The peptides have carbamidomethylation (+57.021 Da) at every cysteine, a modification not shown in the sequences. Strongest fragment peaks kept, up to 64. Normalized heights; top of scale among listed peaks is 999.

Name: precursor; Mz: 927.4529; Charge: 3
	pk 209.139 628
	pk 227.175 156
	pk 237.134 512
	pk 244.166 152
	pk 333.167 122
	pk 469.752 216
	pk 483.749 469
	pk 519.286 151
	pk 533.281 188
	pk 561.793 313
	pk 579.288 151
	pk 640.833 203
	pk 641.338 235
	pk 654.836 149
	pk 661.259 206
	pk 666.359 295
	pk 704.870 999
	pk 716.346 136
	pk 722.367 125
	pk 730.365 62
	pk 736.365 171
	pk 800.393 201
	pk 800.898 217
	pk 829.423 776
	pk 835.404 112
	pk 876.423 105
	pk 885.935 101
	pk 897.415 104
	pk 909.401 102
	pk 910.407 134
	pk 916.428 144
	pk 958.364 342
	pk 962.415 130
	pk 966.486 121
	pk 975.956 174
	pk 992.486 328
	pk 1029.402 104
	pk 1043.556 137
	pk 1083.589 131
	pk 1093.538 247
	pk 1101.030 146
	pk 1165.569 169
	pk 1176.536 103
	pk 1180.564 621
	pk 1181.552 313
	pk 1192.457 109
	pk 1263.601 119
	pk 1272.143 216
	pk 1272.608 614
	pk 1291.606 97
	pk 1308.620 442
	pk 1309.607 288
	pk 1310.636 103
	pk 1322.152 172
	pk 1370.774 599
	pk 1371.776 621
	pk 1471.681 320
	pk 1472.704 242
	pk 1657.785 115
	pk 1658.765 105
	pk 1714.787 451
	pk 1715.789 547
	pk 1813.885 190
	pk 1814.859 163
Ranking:
1. HVNIDHLHVGWYQSTYYGSFVTR selected as M+1, 0.90
Mods: none; Elemental formula: C129H179N35O35; Theoretical neutral mass: 2778.3303 Da; Cleavages seen: 14 of 22; Protein match: Eukaryotic translation initiation factor 3 subunit H (EIF3H, O15372); Residues: 109-131; Measured neutral mass: 2779.337 Da (M+1 peak)
Peak annotations: a2 = 209.139, b2 = 237.134, b3-18 = 333.167, b8^2+ = 483.749, b9^2+ = 533.281, b10^2+ = 561.793, b5 = 579.288, b11^2+ = 654.836, y6 = 666.359, b6 = 716.346, b12^2+ = 736.365, b13^2+ = 800.393, b13^2+ 13C = 800.898, b7 = 829.423, b14-17^2+ = 835.404, b8 = 966.486, b16^2+ = 975.956, y8 = 992.486, y9 = 1093.538, y18^2+ = 1101.030, y10 = 1180.564, y21-17^2+ = 1263.601, y11-17 = 1291.606, y11 = 1308.620, y12 = 1471.681, y14 = 1714.787, y14 13C = 1715.789

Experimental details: Sample species: Homo sapiens. Sample conditions: run type: fraction series; strain: MHCC97H; material: cells; health: hepatocellular carcinoma; method: Q Exactive, data-dependent LC-MS/MS; fraction: fraction 16. Ion dissociation was performed by HCD.